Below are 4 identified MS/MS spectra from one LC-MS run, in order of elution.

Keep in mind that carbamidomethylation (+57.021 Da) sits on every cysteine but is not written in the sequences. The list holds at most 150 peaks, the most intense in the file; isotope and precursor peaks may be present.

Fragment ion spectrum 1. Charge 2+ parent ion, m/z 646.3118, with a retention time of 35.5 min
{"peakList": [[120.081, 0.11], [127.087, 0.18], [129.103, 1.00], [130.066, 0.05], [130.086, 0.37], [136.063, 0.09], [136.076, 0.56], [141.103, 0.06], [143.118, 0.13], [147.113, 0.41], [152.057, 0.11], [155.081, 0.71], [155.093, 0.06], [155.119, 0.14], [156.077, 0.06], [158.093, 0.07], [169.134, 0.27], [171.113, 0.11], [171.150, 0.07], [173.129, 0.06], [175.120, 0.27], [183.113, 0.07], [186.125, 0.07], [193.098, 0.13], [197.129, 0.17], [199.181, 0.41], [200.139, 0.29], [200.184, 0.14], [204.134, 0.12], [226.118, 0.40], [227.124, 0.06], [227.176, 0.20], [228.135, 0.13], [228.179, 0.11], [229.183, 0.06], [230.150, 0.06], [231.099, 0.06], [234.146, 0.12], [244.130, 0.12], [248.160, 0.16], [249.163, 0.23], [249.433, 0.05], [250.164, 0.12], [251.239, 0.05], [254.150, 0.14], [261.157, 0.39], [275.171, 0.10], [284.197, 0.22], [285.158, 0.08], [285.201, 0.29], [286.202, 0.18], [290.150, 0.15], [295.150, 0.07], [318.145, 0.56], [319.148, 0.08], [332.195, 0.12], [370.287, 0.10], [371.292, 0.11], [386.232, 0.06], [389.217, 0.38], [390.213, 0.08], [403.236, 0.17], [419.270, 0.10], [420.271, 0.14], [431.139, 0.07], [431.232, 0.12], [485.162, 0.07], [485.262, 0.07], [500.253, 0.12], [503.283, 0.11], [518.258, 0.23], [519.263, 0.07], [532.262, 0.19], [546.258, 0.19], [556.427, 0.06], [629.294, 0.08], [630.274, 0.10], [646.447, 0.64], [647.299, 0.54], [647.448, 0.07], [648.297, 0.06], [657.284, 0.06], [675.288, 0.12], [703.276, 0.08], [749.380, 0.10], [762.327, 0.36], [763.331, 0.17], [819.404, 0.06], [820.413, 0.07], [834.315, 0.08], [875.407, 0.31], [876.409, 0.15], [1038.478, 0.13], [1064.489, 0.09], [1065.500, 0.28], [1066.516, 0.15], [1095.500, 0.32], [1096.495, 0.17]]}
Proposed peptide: VPGYLDEEGANK - 0.99
Molecular formula: C56H86N14O21
Protein match: Glucose-6-phosphate 1-dehydrogenase (zwf, B4EVU4)
Position in protein: 298-309
Precursor neutral mass: 1290.609 Da
Marked peaks:
y1 147.113
y2 261.157
y3 332.195
y4 389.217
y5 518.258
y7 762.327
y8 875.407
y9 1038.478
y10 1095.500
b2 197.129
b3 254.150
y1-H2O 129.103
y1-NH3 130.086
y2-NH3 244.130
y5-H2O 500.253
y6-H2O 629.294
y6-NH3 630.274
a2 169.134
internal-PGY 318.145
internal-PGYL 431.232
internal-PGYLD 546.258
immonium Y 136.076
internal-PGY+i 319.148
y5+i 519.263
y7+i 763.331
y8+i 876.409
y10+i 1096.495

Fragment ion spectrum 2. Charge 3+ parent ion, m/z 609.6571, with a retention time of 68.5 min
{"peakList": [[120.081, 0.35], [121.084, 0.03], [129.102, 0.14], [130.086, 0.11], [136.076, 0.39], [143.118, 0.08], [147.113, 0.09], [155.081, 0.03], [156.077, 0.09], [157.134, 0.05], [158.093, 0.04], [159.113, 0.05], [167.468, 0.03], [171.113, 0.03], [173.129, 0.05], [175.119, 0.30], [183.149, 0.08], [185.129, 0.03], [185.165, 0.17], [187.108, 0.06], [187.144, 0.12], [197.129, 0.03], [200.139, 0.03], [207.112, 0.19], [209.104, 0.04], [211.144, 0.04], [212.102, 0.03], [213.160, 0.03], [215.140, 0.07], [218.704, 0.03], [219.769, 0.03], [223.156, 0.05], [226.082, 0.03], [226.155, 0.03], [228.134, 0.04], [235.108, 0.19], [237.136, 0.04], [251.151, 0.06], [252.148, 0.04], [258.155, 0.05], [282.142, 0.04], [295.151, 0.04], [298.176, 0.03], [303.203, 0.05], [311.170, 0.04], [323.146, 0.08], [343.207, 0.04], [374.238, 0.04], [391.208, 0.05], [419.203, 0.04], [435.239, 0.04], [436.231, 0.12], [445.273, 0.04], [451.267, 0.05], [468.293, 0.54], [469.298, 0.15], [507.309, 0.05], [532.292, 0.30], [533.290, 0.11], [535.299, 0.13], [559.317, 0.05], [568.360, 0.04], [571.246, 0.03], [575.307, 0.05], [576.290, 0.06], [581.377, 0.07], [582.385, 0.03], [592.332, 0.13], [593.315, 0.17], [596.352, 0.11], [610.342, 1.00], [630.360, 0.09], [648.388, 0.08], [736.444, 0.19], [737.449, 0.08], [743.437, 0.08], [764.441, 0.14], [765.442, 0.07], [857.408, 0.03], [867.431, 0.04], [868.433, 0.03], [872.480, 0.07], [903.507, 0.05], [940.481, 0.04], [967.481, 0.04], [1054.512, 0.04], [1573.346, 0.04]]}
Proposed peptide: IVNAHIYENQLPLM[Oxidation]R - 0.99
Molecular formula: C81H131N23O23S
Protein match: Thymidylate synthase (thyA, B4F2G6)
Position in protein: 217-231
Precursor neutral mass: 1825.949 Da
Marked peaks:
y1 175.119
y3 435.239
y4 532.292
b2 213.160
b5 535.299
b6 648.388
b8 940.481
y1-NH3 158.093
y2-CH4SO 258.155
y4-CH4SO 468.293
y5-CH4SO 581.377
a2 185.165
internal-NAH 323.146
internal-NAHI 436.231
immonium Y 136.076
y4-CH4SO+i 469.298
y5-CH4SO+i 582.385
Apparently also in the isolation window: YALEIANAAGVK/2 at m/z 610.34, with y1 147.113, b2 235.108, y3 303.203, y4 374.238, y6 559.317, y7 630.360, y8 743.437, y9 872.480

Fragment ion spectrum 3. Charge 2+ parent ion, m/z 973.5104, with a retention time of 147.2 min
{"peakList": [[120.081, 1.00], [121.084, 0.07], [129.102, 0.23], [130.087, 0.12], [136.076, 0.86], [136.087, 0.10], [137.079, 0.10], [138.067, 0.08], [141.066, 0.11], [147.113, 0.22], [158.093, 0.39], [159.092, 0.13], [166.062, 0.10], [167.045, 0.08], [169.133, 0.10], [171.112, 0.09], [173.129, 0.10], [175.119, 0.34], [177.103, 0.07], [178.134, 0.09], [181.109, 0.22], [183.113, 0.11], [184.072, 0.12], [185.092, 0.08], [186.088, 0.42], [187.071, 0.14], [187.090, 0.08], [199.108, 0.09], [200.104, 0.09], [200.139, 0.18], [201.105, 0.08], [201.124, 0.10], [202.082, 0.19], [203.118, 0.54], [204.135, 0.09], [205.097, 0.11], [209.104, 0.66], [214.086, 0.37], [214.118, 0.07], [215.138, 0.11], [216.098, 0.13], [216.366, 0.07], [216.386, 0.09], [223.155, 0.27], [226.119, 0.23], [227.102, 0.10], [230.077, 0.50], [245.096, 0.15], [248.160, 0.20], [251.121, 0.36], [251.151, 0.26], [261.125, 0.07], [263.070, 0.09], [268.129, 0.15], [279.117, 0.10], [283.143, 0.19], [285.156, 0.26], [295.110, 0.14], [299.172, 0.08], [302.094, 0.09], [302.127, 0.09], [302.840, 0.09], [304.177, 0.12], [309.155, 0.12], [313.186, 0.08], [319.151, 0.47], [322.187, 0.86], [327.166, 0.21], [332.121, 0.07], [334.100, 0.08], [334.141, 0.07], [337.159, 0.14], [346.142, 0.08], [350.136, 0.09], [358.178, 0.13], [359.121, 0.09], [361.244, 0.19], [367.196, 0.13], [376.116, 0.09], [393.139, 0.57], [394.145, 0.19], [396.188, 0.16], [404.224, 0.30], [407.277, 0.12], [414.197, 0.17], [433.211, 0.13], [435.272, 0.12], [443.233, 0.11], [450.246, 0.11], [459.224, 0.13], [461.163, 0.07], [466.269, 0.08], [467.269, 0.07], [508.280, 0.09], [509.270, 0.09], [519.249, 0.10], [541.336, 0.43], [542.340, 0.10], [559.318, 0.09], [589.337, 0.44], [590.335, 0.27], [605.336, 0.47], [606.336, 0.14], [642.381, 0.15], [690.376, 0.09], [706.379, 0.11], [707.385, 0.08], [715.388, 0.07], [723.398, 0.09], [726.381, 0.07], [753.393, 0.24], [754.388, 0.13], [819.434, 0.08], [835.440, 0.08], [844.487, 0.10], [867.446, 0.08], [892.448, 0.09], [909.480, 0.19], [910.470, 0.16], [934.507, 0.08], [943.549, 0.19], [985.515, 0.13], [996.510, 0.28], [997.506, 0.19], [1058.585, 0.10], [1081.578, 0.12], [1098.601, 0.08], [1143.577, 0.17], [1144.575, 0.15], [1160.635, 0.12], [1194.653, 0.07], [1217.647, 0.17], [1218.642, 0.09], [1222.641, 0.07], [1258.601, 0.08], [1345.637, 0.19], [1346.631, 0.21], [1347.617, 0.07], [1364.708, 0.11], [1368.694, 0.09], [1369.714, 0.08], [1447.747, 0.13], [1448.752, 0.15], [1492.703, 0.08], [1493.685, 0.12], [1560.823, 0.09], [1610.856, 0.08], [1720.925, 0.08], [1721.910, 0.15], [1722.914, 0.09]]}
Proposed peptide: HAQLQFYDVLLVDTAGR - 0.99
Molecular formula: C88H136N24O26
Protein match: Signal recognition particle protein (ffh, B4EUW3)
Position in protein: 178-194
Precursor neutral mass: 1945.006 Da
Marked peaks:
y1 175.119
y4 404.224
y5 519.249
y8 844.487
y9 943.549
y10 1058.585
y12 1368.694
b2 209.104
b3 337.159
b4 450.246
y1-NH3 158.093
b3-H2O 319.151
b4-NH3 433.211
a2 181.109
internal-AQL 313.186
immonium F 120.081
immonium Y 136.076
immonium F+i 121.084
immonium Y+i 137.079

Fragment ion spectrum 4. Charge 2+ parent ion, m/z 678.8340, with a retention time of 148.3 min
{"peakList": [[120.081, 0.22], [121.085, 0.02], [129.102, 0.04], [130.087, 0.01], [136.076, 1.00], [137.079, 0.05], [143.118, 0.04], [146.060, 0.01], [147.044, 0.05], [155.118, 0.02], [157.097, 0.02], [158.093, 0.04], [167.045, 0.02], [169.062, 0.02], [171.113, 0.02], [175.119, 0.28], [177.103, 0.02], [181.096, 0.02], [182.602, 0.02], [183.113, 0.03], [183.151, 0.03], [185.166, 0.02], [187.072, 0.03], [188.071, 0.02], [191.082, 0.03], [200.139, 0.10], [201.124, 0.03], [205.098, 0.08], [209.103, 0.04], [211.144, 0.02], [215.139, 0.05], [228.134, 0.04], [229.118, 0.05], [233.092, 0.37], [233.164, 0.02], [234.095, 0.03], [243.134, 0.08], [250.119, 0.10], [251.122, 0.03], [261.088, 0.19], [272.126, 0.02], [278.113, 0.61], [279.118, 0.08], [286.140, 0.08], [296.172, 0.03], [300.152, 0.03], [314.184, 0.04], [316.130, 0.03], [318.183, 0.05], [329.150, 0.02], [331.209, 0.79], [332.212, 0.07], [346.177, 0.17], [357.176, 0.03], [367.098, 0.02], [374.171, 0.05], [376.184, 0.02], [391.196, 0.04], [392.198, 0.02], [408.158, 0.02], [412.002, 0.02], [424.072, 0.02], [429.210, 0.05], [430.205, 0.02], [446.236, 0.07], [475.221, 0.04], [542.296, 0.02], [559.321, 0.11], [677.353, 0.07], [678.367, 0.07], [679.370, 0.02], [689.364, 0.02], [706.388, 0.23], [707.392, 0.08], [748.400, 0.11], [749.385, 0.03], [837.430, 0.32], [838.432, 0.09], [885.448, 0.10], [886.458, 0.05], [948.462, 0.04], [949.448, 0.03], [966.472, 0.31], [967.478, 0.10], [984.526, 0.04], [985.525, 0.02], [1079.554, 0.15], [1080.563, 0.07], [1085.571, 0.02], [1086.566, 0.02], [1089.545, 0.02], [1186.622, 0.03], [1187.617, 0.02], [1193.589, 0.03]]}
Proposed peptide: YNIEMFLDGVR - 0.99
Molecular formula: C61H93N15O18S
Protein match: Dual-specificity RNA methyltransferase RlmN (rlmN, B4EZT6)
Position in protein: 261-271
Precursor neutral mass: 1355.653 Da
Marked peaks:
y1 175.119
y3 331.209
y4 446.236
y5 559.321
y6 706.388
y7 837.430
y8 966.472
y9 1079.554
y10 1193.589
b2 278.113
b3 391.196
y1-NH3 158.093
y3-NH3 314.184
y4-NH3 429.210
y5-NH3 542.296
y6-NH3 689.364
y8-H2O 948.462
y8-NH3 949.448
y8-NH3^2 475.221
b2-NH3 261.088
b3-NH3 374.171
a2 250.119
internal-GV-CO 129.102
internal-GV 157.097
internal-NI-CO 200.139
internal-LD-CO 201.124
internal-IE-CO 215.139
internal-NI 228.134
internal-LD 229.118
internal-IE 243.134
internal-MF-CO 251.122
internal-DGV 272.126
internal-MF 279.118
internal-LDG 286.140
internal-NIE 357.176
internal-FLD 376.184
internal-MFL 392.198
internal-EMF 408.158
immonium F 120.081
immonium Y 136.076
immonium F+i 121.085
immonium Y+i 137.079
y3+i 332.212
y6+i 707.392
y7+i 838.432
y8+i 967.478
y9+i 1080.563
Apparently also in the isolation window: FGIVEGLMTTVHATTATQR/3 at m/z 678.35, with b2 205.098, b3 318.183, y6 677.353, y7 748.400, y8 885.448, y9 984.526, y10 1085.571, y11 1186.622

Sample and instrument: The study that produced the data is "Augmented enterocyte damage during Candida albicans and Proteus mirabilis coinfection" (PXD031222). The study's record names Candida albicans and Proteus mirabilis HI4320. The sample: strain: HI4320; medium: KBM cell culture medium; treatment: none (unconditioned medium); time: 5 h. Enzyme: trypsin. These spectra were measured on Q Exactive HF.